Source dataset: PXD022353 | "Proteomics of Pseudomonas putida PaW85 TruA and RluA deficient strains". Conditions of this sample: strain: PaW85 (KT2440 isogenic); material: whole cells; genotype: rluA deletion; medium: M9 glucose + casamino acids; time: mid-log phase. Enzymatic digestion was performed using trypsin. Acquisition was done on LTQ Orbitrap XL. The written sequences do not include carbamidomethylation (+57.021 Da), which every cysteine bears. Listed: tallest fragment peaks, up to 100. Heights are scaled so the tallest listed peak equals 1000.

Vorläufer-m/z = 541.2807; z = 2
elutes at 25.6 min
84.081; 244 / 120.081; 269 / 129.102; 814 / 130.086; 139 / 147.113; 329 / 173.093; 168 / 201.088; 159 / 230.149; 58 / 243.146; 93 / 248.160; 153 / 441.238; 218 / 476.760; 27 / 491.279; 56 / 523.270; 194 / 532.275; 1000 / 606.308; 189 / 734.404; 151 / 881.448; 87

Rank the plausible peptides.
EAFKDDKTK
Confidence: very strong, 99%

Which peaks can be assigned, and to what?
mz,ion
84.081,imm. K-NH3
120.081,imm. F
129.102,y1-H2O
130.086,y1-NH3
147.113,y1
173.093,a2
201.088,b2
230.149,y2-H2O
248.160,y2
441.238,y7^2
476.760,y8^2
491.279,y4
532.275,parent-H2O^2
606.308,y5
734.404,y6